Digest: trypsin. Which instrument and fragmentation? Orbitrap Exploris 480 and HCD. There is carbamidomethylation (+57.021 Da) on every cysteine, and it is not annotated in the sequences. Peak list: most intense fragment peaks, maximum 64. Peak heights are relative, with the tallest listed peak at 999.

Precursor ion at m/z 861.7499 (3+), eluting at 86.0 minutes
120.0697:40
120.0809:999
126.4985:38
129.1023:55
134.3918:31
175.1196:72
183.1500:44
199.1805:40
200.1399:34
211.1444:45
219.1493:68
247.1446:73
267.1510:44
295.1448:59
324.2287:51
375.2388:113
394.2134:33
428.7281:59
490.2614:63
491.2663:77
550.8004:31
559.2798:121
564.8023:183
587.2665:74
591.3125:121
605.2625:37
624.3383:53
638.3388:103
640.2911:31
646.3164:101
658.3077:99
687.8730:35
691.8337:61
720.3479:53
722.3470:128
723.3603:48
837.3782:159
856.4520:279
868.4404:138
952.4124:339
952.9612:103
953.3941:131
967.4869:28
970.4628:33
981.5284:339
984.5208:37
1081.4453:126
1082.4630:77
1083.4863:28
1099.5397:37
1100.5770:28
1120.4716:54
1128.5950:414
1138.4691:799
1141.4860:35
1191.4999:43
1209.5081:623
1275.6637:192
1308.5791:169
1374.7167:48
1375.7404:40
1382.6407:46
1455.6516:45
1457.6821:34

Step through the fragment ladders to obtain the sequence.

Charge 3+ and m/z 861.7499 put the neutral mass of the precursor at 2582.228 Da.

From a start of water plus a proton (19.018), the y ions read from the C-terminal end:
y1 175.1196: +156.1018 = R
y3 375.2388: +200.1192 = perhaps L/I + S, or T + V (order unknown)
y4 490.2614: +115.0226 = D
y5 591.3125: +101.0511 = T
y6 722.3470: +131.0345 = M
y7 837.3782: +115.0312 = D
y8 952.4124: +115.0342 = D
y9 1081.4453: +129.0329 = E
y10 1138.4691: +57.0238 = G
y11 1209.5081: +71.0390 = A
y12 1308.5791: +99.0710 = V
y13 1455.6516: +147.0725 = F
Delta mass, final y ion to intact peptide (MH+): 1127.58 = an unassigned stretch

Stepping through the b ions from the N-terminus, beginning from a proton (1.007):
b2 200.1399: +199.1326 = perhaps A + K (order unknown)
b 587.2665: +387.1266 = an unassigned stretch
b 658.3077: +71.0412 = A
b 868.4404: +210.1327 = perhaps L/I + P (order unknown)
b 981.5284: +113.0880 = L/I
b 1128.5950: +147.0666 = F
b 1275.6637: +147.0687 = F
b 1374.7167: +99.0530 = V

Sequence with mass gaps: [gap 199.1326][gap 387.1266]A[gap 210.1327]LFFVAGEDDMTD[gap 200.1192]R. L is written for L/I.

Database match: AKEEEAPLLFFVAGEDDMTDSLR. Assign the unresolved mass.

199.1326: AK, 199.132 by calculation
387.1266: EEE, 387.128 by calculation
210.1327: PL, 210.137 by calculation
200.1192: SL, 200.116 by calculation
Total: 2582.221 Da calculated, 2582.228 Da from the precursor.

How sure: 0.99
Annotated peaks: 120.0809 Imm-F, 1138.4691 y10+, 1209.5081 y11+, 1128.5950 b10+, 981.5284 b9+, 952.4124 y8+, 1275.6637 b11+, 564.8023 b10++, 1308.5791 y12+, 837.3782 y7+, 868.4404 b8+, 722.3470 y6+, 1081.4453 y9+, 591.3125 y5+, 375.2388 y3+, 638.3388 b11++, 658.3077 b6+, 491.2663 b9++, 587.2665 b5+, 247.1446 internal FV, 175.1196 y1+, 219.1493 internal FV-CO, 490.2614 y4+, 295.1448 internal FF, 1120.4716 y10-H2O+, 1374.7167 b12+, 211.1444 internal PL, 1455.6516 y13+, 267.1510 internal FF-CO, 183.1500 internal PL-CO, 1191.4999 y11-H2O+, 605.2625 y11++, 687.8730 b12++, 200.1399 b2+, 394.2134 internal FFV, 640.2911 b6-H2O+
Looks chimeric with: LLPASFPCIFGPGEDQPLSPEASR (3+, m/z 862.43): 324.2287 b3+, 646.3164 y6+, 856.4520 y8+, 1099.5397 y10+